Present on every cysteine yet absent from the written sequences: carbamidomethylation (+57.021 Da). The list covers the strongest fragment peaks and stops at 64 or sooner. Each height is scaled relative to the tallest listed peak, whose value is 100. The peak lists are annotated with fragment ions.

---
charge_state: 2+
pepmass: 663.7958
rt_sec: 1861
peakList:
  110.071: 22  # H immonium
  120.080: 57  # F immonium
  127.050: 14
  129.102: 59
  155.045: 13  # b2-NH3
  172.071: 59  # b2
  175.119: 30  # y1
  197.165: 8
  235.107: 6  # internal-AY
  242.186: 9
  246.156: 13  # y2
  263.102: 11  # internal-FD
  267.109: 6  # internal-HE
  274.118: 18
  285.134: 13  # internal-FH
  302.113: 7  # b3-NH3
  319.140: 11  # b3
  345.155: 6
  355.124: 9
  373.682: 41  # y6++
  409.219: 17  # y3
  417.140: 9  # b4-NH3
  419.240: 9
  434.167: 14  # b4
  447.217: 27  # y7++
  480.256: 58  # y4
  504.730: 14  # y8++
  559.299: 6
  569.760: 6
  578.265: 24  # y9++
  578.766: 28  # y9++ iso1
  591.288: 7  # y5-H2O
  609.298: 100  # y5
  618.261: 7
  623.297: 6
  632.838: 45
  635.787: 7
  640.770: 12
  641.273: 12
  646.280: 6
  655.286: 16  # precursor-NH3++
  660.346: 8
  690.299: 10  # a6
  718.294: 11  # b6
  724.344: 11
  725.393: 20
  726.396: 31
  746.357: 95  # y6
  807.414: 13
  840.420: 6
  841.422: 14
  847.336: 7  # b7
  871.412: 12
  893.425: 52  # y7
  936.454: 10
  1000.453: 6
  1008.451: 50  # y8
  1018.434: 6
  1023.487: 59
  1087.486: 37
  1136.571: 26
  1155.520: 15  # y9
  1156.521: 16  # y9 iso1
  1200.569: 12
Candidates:
1. GNFDFHEAYAR, 99%
Precursor mass error: -1.4 ppm
Bonds covered: 9 of 10
Neutral mass: 1325.577 Da
Residues whose order the peaks leave open: G1-N2

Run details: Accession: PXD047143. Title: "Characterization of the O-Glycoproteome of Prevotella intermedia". Species of origin: Prevotella intermedia ATCC 25611 = DSM 20706. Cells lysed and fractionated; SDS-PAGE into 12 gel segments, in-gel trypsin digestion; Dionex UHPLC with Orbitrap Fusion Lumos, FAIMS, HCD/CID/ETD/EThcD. The sample: strain: ATCC 25611. Protease: trypsin. Recorded on Orbitrap Fusion Lumos.